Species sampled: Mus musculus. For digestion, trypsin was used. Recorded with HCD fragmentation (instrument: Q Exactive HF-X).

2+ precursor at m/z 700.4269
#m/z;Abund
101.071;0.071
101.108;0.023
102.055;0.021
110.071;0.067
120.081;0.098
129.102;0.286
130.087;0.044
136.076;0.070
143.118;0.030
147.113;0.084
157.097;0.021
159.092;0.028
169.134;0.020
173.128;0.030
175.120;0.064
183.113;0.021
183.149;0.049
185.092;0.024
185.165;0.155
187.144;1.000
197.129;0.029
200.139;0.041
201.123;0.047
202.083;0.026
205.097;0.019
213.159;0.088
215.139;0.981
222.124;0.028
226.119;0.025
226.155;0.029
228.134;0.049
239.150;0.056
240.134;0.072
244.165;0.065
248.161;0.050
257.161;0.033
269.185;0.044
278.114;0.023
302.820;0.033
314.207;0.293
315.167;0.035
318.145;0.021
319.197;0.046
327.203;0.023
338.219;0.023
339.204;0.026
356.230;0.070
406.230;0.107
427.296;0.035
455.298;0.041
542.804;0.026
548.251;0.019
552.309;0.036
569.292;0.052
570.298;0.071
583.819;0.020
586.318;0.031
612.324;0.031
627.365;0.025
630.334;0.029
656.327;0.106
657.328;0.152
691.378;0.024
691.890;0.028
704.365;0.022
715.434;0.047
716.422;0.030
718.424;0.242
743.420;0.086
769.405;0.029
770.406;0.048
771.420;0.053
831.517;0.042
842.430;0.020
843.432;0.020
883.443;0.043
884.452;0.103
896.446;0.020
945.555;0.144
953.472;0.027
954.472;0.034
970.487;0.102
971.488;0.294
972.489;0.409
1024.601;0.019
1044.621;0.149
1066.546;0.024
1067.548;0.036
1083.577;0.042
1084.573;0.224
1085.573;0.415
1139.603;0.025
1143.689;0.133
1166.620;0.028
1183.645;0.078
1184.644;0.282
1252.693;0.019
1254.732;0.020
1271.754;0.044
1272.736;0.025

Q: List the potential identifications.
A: KQVVNIPSFIVR
ID confidence: 99%
Also possible: none found

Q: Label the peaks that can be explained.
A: 101.071 immonium Q | 101.108 a1+ | 120.081 immonium F | 175.120 y1+ | 239.150 b2-H2O+ | 240.134 b2-NH3+ | 257.161 b2+ | 338.219 b3-H2O+ | 339.204 b3-NH3+ | 356.230 b3+ | 455.298 b4+ | 552.309 b5-NH3+ | 627.365 y11-H2O++ | 718.424 y6+ | 831.517 y7+ | 945.555 y8+ | 1044.621 y9+ | 1143.689 y10+ | 1254.732 y11-NH3+ | 1271.754 y11+